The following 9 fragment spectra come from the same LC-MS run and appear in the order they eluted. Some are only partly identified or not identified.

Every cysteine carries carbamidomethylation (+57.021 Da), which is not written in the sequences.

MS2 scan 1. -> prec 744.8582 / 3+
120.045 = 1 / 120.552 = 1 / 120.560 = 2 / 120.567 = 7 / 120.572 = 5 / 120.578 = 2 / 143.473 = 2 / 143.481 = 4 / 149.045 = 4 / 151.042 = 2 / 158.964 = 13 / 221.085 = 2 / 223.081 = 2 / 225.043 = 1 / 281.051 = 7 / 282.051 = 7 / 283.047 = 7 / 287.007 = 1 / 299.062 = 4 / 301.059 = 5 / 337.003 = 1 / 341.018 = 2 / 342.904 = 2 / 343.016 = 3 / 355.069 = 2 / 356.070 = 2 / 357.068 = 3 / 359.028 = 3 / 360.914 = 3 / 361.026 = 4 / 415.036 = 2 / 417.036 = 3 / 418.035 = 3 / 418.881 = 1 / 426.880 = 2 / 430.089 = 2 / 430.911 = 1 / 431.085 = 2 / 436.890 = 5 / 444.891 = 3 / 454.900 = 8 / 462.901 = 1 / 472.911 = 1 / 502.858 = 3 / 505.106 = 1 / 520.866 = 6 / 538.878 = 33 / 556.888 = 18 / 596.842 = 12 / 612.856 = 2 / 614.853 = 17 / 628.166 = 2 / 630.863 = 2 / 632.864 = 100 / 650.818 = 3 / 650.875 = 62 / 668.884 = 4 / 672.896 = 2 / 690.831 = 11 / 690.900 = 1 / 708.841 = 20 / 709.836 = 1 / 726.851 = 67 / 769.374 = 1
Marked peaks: -
Potential peptides: no confident match

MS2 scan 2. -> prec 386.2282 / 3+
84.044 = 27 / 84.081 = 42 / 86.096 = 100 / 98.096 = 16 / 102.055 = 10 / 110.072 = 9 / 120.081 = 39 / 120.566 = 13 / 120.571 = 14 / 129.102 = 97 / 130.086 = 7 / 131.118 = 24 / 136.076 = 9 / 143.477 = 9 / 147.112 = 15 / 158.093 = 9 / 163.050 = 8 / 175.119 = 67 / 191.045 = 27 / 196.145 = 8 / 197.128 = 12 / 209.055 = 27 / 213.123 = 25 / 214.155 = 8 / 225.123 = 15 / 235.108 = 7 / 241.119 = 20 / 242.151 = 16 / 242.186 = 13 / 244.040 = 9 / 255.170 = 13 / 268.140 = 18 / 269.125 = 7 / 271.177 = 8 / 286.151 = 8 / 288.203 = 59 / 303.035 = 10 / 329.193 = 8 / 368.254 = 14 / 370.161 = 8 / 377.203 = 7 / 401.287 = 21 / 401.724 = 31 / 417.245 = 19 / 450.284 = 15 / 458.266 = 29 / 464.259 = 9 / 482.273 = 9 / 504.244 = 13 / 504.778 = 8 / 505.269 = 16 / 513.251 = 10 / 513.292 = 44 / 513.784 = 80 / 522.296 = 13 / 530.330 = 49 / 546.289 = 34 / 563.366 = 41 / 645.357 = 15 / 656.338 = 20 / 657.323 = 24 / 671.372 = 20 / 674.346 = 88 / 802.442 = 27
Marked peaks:
175.12: y1
288.20: y2
417.25: y3
546.29: y4
674.35: y5
802.44: y6
401.72: y6^2
458.27: y7^2
522.30: y8^2
242.15: b2
158.09: y1-NH3
271.18: y2-NH3
656.34: y5-H2O
657.32: y5-NH3
513.29: y8-H2O^2
513.78: y8-NH3^2
225.12: b2-NH3
214.16: a2
242.19: internal LK
84.04: imm(E-H2O)
84.08: imm(K-NH3)
86.10: imm(L/I)
102.06: imm(E)
Potential peptides:
- LQLKQEEIR (99%)
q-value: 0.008; Taxon: Caenorhabditis elegans

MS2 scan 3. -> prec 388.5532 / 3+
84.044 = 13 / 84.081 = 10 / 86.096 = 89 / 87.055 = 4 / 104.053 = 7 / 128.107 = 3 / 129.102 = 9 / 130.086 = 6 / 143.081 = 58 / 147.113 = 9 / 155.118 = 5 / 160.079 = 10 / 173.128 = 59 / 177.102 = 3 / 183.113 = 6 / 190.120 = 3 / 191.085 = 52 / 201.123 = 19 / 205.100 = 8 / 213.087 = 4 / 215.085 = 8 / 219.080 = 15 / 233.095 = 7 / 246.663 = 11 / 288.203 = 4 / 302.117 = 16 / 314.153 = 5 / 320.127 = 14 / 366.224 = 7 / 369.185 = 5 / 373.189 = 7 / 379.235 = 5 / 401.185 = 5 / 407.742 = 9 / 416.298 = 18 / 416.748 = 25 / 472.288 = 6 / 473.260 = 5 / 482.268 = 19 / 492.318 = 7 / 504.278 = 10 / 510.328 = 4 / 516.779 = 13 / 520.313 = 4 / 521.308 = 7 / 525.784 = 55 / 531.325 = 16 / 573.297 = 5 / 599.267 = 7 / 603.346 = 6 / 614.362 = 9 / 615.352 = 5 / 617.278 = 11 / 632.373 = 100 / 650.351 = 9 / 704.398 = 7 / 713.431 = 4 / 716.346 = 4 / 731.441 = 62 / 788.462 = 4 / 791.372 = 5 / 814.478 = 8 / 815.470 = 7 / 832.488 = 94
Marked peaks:
147.11: y1
416.30: y3
531.33: y4
632.37: y5
731.44: y6
366.22: y6^2
832.49: y7
416.75: y7^2
482.27: y8^2
525.78: y9^2
201.12: b2
129.10: y1-H2O
130.09: y1-NH3
614.36: y5-H2O
713.43: y6-H2O
814.48: y7-H2O
815.47: y7-NH3
407.74: y7-H2O^2
473.26: y8-H2O^2
516.78: y9-H2O^2
183.11: b2-H2O
314.15: b3-H2O
173.13: a2
191.09: internal SM-CO
205.10: internal MT-CO
215.09: internal MT-H2O
219.08: internal SM
233.10: internal MT
302.12: internal SMT-H2O
320.13: internal SMT
84.08: imm(K-NH3)
86.10: imm(L/I)
104.05: imm(M)
Potential peptides:
- ISMTVTDRIK (99%)
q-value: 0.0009; Taxon: Caenorhabditis elegans

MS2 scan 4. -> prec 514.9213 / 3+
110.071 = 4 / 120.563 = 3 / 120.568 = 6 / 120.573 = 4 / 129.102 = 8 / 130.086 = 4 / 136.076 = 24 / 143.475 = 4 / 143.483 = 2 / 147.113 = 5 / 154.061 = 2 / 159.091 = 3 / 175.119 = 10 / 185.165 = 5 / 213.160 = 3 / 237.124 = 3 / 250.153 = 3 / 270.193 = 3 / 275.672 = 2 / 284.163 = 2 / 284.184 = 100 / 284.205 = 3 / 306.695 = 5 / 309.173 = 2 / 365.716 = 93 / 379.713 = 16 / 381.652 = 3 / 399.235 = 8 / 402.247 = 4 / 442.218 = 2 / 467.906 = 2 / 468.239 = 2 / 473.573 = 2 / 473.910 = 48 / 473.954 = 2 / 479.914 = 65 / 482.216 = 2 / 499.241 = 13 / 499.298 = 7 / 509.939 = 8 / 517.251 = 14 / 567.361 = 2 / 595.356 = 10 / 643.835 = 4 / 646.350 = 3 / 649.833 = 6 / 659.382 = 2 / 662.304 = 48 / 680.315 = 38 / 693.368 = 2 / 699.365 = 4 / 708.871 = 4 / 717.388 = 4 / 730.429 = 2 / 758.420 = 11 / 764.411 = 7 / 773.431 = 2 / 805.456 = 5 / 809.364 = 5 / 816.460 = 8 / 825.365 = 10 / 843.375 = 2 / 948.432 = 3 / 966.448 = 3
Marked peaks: -
Potential peptides: no confident match

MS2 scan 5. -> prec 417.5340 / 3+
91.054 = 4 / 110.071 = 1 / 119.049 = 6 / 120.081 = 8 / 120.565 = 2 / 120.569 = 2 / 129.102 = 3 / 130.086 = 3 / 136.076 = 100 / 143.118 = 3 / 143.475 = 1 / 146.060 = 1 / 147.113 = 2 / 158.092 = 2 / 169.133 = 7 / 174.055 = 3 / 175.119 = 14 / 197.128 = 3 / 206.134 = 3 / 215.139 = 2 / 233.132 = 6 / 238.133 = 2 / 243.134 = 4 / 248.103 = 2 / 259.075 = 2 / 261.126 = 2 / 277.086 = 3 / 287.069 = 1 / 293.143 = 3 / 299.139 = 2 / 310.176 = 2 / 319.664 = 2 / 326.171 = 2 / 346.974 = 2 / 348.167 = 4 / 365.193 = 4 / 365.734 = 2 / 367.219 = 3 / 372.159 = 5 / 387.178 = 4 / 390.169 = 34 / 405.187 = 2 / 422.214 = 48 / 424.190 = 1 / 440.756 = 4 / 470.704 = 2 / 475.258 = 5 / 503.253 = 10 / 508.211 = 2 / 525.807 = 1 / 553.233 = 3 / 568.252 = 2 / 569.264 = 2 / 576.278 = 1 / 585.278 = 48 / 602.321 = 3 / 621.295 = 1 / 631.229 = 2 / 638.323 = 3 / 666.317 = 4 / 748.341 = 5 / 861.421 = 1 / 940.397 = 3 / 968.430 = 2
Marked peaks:
147.11: y1
585.28: y4
293.14: y4^2
861.42: y6
261.13: b2
390.17: b3
553.23: b4
666.32: b5
129.10: y1-H2O
130.09: y1-NH3
568.25: y4-NH3
422.21: y6-H2O^2
197.13: b2-CH4SO
326.17: b3-CH4SO
372.16: b3-H2O
602.32: b5-CH4SO
233.13: a2
638.32: a5
215.14: internal IE-CO
243.13: internal IE
110.07: imm(H)
136.08: imm(Y)
Potential peptides:
- M(+15.99)IEYLHDWK (50%)

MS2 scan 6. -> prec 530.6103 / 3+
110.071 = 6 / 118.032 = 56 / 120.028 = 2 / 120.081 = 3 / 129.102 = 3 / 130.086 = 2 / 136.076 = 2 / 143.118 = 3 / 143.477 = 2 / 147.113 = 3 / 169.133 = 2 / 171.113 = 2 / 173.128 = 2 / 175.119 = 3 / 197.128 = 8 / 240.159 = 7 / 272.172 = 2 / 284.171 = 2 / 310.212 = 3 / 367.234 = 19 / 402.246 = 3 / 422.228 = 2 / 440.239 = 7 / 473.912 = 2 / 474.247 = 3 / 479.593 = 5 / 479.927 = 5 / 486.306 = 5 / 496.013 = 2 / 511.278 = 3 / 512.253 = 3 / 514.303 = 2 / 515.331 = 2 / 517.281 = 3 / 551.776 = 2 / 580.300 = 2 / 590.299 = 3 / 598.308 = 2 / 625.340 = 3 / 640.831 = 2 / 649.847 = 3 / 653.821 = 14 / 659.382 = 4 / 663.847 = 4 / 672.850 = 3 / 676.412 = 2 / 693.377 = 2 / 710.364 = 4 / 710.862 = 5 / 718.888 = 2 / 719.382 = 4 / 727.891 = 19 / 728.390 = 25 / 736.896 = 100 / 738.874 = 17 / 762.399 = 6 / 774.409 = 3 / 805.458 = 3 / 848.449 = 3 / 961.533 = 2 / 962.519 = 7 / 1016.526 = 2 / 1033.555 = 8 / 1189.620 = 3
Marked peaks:
175.12: y1
272.17: y2
676.41: y5
805.46: y6
551.78: y8^2
653.82: y10^2
710.36: y11^2
473.91: y11^3
738.87: y12^2
171.11: b2
659.38: y5-NH3
143.12: a2
110.07: imm(H)
120.08: imm(F)
136.08: imm(Y)
474.25: y11^3 isotope
710.86: y11^2 isotope
Potential peptides:
- IGIGFCHEYKLPR (90%)
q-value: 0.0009; Taxon: Caenorhabditis elegans

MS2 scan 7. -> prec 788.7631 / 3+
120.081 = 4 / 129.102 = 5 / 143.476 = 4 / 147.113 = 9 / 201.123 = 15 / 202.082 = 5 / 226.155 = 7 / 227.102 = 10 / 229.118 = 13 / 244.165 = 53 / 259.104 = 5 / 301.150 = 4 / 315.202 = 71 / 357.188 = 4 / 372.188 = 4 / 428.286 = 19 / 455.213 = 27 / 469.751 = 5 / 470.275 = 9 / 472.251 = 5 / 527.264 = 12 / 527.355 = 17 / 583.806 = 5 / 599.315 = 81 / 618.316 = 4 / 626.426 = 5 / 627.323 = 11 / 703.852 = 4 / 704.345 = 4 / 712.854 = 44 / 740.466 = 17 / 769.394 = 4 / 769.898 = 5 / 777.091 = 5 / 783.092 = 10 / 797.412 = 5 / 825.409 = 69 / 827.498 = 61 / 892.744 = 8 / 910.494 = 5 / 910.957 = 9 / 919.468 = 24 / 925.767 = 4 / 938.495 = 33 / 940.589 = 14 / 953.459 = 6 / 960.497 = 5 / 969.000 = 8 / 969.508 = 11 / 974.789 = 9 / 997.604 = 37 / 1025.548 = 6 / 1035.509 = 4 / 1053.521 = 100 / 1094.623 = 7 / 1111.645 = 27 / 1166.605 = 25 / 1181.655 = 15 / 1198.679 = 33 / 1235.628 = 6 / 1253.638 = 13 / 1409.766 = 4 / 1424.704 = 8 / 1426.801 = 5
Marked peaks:
147.11: y1
244.17: y2
315.20: y3
428.29: y4
527.36: y5
626.43: y6
740.47: y7
827.50: y8
940.59: y9
997.60: y10
1111.65: y11
1198.68: y12
1426.80: y14
357.19: b3
470.28: b4
599.32: b5
825.41: b7
938.50: b8
469.75: b8^2
1053.52: b9
527.26: b9^2
1166.61: b10
583.81: b10^2
1253.64: b11
627.32: b11^2
1424.70: b13
712.85: b13^2
769.39: b14^2
919.47: b17^2
969.00: b18^2
1025.55: b19^2
129.10: y1-H2O
226.16: y2-H2O
1094.62: y11-NH3
1181.66: y12-NH3
1409.77: y14-NH3
1035.51: b9-H2O
1235.63: b11-H2O
618.32: b11-H2O^2
703.85: b13-H2O^2
704.35: b13-NH3^2
910.96: b17-NH3^2
960.50: b18-NH3^2
797.41: a7
910.49: a8
783.09: p-NH3^3
201.12: internal LS
202.08: internal SN
227.10: internal EP
229.12: internal ID
259.10: internal SNG
301.15: internal SNV
372.19: internal LSNG
455.21: internal PEID
769.90: b14^2 isotope
969.51: b18^2 isotope
Potential peptides:
- RAEIEPEIDLSNGLSNVVIAPK (99%)
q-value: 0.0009; Taxon: Caenorhabditis elegans

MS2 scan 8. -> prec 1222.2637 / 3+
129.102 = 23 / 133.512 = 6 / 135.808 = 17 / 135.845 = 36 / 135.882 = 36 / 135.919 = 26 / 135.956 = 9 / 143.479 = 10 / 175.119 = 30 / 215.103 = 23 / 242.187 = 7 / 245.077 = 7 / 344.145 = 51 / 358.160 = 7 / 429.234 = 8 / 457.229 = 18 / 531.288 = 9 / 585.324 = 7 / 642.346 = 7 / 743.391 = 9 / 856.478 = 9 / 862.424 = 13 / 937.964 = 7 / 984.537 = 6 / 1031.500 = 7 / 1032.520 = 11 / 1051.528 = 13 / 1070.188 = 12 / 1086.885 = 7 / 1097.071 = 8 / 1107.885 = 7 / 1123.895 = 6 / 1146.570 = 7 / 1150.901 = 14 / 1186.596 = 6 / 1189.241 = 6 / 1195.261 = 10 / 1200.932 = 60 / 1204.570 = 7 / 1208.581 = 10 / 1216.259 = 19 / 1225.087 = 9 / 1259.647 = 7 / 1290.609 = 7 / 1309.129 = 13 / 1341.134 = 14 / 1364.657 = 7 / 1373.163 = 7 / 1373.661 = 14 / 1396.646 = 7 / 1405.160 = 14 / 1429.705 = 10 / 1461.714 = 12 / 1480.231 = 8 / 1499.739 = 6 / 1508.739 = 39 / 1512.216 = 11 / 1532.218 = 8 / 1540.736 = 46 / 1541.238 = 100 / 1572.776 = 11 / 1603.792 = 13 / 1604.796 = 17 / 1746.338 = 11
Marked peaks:
175.12: y1
531.29: y4
862.42: y7
1146.57: y10
1603.79: y14
937.96: y16^2
1051.53: y18^2
1225.09: y21^2
1290.61: y22^2
1341.13: y23^2
1405.16: y24^2
1512.22: y26^2
1540.74: y27^2
1604.80: y28^2
1107.89: y29^3
1150.90: y30^3
1189.24: y31^3
215.10: b2
344.15: b3
457.23: b4
585.32: b5
642.35: b6
743.39: b7
856.48: b8
984.54: b9
1031.50: b18^2
1309.13: y23-CH4SO^2
1373.16: y24-CH4SO^2
1396.65: y24-NH3^2
1480.23: y26-CH4SO^2
1508.74: y27-CH4SO^2
1532.22: y27-NH3^2
1572.78: y28-CH4SO^2
1499.74: b14-CH4SO
429.23: a4
1200.93: p-CH4SO^3
1216.26: p-H2O^3
242.19: internal LK
245.08: internal DE
358.16: internal DEL
1373.66: y24-CH4SO^2 isotope
1541.24: y27^2 isotope
Potential peptides:
- VDELKGTLQTMM(+15.99)AENIRDNTELNAVTTELQDR (90%)
- VDELKGTLQTM(+15.99)MAENIRDNTELNAVTTELQDR (10%)
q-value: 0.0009; Taxon: Caenorhabditis elegans

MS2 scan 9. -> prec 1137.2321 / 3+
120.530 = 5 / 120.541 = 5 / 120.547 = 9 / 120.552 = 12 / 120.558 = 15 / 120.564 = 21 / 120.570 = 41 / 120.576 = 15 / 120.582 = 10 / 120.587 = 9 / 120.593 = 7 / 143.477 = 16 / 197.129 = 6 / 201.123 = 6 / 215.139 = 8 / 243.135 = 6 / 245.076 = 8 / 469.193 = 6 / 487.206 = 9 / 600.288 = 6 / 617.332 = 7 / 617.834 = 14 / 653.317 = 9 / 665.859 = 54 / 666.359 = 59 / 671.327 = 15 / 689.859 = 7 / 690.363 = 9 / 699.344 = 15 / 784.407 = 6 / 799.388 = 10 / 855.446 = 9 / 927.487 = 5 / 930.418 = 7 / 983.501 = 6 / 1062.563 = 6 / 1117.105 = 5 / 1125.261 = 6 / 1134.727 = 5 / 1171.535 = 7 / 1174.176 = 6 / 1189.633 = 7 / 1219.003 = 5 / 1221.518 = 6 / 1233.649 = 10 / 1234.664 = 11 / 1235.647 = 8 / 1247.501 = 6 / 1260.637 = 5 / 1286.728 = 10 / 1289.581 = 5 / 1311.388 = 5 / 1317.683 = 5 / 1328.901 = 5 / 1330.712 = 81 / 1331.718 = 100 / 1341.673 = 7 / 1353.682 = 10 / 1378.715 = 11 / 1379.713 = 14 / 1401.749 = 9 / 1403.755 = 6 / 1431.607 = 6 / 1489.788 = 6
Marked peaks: -
Potential peptides: unassigned

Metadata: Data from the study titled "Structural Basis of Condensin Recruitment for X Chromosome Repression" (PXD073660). The specimen is from Caenorhabditis elegans. The study asks how the C. elegans dosage compensation condensin IDC is recruited to the X chromosomes and identifies SDC-3 as an adaptor binding the DPY-27 elbow. Purified recombinant condensin IDC subcomplexes and SDC-3 fragments were cross-linked with BS3 and analysed by cross-linking mass spectrometry to support cryo-EM structural modelling. Experimental condition: treatment: BS3 cross-linking; dose: 0.5 mM BS3; extract: in-gel trypsin digest of cross-linked bands. Protease for the digest: trypsin. Spectrometer: Orbitrap Ascend.